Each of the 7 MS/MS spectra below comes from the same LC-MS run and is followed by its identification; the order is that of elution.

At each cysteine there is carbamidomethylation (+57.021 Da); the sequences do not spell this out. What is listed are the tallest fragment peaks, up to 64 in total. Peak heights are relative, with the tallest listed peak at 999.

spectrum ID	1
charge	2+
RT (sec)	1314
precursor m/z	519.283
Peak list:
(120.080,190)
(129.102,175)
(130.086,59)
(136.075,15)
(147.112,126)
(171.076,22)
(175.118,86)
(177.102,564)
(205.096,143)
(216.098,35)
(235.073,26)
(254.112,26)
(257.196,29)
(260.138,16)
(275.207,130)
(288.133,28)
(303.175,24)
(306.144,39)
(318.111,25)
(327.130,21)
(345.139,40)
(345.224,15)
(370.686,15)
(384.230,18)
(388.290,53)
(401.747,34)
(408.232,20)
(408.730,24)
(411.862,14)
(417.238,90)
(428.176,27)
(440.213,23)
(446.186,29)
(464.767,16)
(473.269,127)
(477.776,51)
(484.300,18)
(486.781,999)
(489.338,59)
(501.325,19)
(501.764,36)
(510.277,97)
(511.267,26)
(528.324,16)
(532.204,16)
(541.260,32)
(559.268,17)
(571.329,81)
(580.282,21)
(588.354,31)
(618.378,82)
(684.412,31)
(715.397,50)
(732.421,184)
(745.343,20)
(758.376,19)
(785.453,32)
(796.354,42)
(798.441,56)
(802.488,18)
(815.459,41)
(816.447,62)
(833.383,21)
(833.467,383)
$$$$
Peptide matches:
1. GFTNETIKK [near certain, 99%]
Explained intensity: 57%
Ion assignments: {"F immonium": 120.080, "y1-H2O": 129.102, "y1-NH3": 130.086, "y1": 147.112, "a2": 177.102, "b2": 205.096, "internal TN": 216.098, "y2-H2O": 257.196, "y2": 275.207, "b3-H2O": 288.133, "b3": 306.144, "internal TNE-H2O": 327.130, "internal TNE": 345.139, "y3": 388.290, "y7-H2O++": 408.232, "y7-NH3++": 408.730, "y7++": 417.238, "internal TNET": 446.186, "y4": 489.338, "precursor-H2O++": 510.277, "b5-NH3": 532.204, "y5": 618.378, "y6-NH3": 715.397, "y6": 732.421, "b7-H2O": 745.343, "y7-H2O": 815.459, "y7-NH3": 816.447, "y7": 833.467}

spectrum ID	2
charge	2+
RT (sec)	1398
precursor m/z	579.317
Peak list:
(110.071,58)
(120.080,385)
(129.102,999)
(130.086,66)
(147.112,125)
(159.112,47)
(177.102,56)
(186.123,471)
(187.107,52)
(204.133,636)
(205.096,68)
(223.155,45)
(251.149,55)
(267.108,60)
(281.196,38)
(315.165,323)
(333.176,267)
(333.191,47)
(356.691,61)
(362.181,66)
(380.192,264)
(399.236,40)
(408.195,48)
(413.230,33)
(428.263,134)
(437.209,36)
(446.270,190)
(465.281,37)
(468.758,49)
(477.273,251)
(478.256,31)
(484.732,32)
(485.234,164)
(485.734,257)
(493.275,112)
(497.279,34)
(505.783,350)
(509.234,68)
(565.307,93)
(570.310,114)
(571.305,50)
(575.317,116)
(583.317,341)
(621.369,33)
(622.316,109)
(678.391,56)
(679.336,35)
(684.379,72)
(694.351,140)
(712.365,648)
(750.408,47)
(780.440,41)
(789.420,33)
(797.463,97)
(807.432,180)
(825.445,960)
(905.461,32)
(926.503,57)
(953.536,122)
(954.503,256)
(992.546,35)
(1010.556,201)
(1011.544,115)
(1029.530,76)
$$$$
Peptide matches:
1. FGKLEHIEGK [near certain, 99%]
Explained intensity: 69%
Ion assignments: {"H immonium": 110.071, "F immonium": 120.080, "y1-H2O": 129.102, "y1-NH3": 130.086, "y1": 147.112, "a2": 177.102, "y2-H2O": 186.123, "y2-NH3": 187.107, "y2": 204.133, "b2": 205.096, "internal HI-CO": 223.155, "internal HI": 251.149, "internal EH": 267.108, "y3-H2O": 315.165, "y3": 333.176, "b3": 333.191, "b6++": 356.691, "internal LEH-H2O": 362.181, "internal LEH": 380.192, "b7++": 413.230, "b4-H2O": 428.263, "internal HIEG": 437.209, "b4": 446.270, "y8++": 477.273, "internal LEHI": 493.275, "y9++": 505.783, "internal EHIE": 509.234, "y5-H2O": 565.307, "precursor-H2O++": 570.310, "b5": 575.317, "y5": 583.317, "y6-H2O": 694.351, "y7-H2O": 807.432, "a8": 926.503, "y8": 953.536, "b8": 954.503, "y9-H2O": 992.546, "y9": 1010.556}

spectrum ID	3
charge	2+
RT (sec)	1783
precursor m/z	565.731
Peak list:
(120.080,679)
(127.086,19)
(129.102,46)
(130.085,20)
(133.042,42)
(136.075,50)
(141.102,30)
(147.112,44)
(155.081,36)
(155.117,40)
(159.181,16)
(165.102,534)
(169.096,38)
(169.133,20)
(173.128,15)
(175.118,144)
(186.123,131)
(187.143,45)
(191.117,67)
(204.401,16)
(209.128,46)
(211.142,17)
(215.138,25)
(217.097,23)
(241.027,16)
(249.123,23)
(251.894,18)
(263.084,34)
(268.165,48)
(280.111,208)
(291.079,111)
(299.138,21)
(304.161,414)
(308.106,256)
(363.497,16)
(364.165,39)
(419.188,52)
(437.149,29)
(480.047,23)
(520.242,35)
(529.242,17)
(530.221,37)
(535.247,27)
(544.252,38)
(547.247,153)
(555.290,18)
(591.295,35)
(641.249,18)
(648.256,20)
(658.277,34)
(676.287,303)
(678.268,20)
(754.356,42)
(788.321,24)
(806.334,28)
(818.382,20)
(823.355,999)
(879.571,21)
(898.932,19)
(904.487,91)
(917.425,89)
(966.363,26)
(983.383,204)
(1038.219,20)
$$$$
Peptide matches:
1. FCFEQDER [near certain, 99%]
Explained intensity: 62%
Ion assignments: {"F immonium": 120.080, "C(cam) immonium": 133.042, "y1": 175.118, "a2": 280.111, "y2": 304.161, "b2": 308.106, "y3": 419.188, "internal CFE": 437.149, "y4-NH3": 530.221, "y4": 547.247, "y5-H2O": 658.277, "y5": 676.287, "y6-NH3": 806.334, "y6": 823.355, "y7-NH3": 966.363, "y7": 983.383}

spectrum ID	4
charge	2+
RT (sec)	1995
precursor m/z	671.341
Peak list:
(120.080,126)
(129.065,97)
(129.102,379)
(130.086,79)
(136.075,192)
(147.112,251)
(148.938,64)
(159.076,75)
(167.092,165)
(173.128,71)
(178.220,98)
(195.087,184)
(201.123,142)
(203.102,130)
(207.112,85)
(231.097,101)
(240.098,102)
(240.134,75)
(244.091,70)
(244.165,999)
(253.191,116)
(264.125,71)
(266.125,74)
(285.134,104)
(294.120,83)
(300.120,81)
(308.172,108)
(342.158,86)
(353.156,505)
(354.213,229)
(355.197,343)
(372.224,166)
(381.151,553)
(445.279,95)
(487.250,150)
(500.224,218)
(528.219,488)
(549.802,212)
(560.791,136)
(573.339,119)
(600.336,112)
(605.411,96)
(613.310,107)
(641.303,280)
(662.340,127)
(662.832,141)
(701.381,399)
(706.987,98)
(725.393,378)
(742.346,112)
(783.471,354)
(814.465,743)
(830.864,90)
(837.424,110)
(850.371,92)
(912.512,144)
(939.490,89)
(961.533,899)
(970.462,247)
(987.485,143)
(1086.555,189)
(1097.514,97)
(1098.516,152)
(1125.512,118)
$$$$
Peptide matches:
1. DAGHFLTIDQPK [near certain, 99%]
Explained intensity: 71%
Ion assignments: {"F immonium": 120.080, "internal AG": 129.065, "y1-H2O": 129.102, "y1-NH3": 130.086, "y1": 147.112, "a2": 159.076, "internal GH-CO": 167.092, "internal GH": 195.087, "b3": 244.091, "y2": 244.165, "internal AGH": 266.125, "internal HF": 285.134, "internal GHF": 342.158, "a4": 353.156, "y3-H2O": 354.213, "y3-NH3": 355.197, "y3": 372.224, "b4": 381.151, "y4": 487.250, "a5": 500.224, "b5": 528.219, "y9++": 549.802, "y5": 600.336, "a6": 613.310, "b6": 641.303, "precursor-H2O++": 662.340, "precursor-NH3++": 662.832, "y6": 701.381, "b7": 742.346, "y7": 814.465, "b8-H2O": 837.424, "y8": 961.533, "b9": 970.462, "b10": 1098.516}

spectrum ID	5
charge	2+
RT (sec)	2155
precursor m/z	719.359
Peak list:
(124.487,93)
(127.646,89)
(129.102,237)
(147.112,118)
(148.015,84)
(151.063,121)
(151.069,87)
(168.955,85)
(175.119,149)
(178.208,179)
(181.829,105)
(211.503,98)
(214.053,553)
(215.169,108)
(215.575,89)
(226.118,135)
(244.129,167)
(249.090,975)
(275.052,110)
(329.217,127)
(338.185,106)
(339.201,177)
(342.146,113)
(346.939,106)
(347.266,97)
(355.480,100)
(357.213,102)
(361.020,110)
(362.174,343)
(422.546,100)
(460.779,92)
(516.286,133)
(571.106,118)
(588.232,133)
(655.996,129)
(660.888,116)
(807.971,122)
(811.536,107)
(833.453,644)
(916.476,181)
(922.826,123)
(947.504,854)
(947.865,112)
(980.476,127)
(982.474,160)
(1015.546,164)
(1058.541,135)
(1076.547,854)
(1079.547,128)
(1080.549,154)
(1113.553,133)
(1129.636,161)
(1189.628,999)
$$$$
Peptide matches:
1. TM[Oxidation]LENIGFQNVR [near certain, 99%]
Explained intensity: 42%
Ion assignments: {"y1": 175.119, "b2": 249.090, "b3": 362.174, "y4": 516.286, "b5-NH3": 588.232, "y8": 947.504, "y9-H2O": 1058.541, "y9": 1076.547, "y10": 1189.628}

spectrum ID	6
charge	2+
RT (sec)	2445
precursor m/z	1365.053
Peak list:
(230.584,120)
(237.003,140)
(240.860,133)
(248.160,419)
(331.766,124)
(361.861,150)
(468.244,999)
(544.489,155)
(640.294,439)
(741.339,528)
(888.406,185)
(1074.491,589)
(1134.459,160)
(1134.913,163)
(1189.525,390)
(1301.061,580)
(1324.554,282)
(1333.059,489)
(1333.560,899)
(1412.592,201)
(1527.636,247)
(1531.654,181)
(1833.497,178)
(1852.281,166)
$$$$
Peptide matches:
1. M[Oxidation]PYEAM[Oxidation]DRGDNIDDWFTGDGYTK [very likely, 90%]
Explained intensity: 65%
Ion assignments: {"y2": 248.160, "y4": 468.244, "y6": 640.294, "y7": 741.339, "y8": 888.406, "y9": 1074.491, "y10": 1189.525, "precursor-CH4SO++": 1333.059, "precursor-CH4SO++ M+1": 1333.560, "y13": 1531.654}

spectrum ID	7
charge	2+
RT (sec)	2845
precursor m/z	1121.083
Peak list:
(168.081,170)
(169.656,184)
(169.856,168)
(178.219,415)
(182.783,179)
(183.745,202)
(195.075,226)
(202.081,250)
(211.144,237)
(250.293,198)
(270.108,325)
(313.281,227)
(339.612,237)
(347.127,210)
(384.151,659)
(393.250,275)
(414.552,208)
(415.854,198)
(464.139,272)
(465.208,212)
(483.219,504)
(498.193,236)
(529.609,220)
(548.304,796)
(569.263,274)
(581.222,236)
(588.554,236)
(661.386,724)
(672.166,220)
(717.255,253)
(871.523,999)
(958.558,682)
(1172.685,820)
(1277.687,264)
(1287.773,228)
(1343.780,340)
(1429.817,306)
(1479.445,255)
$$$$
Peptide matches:
1. NPGDNVSQSAVTLSPIISNLSK [very likely, 90%]
Explained intensity: 53%
Ion assignments: {"b2-NH3": 195.075, "internal SN": 202.081, "internal PI": 211.144, "internal PGD": 270.108, "b4": 384.151, "internal PGDNV": 483.219, "b5": 498.193, "y5": 548.304, "y6": 661.386, "y8": 871.523, "y9": 958.558, "y11": 1172.685, "y14": 1429.817}

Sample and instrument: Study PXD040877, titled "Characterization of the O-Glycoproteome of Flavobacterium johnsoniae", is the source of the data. The sample comes from Flavobacterium johnsoniae UW101. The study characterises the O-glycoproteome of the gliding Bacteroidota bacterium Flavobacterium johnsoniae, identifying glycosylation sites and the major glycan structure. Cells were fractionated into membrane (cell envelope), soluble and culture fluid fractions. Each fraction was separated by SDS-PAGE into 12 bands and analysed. Recorded for this sample: strain: UW101; extract: SDS-PAGE gel bands, trypsin digest. Peptides were generated by digestion with trypsin. What were the spectra measured on? Orbitrap Fusion Lumos.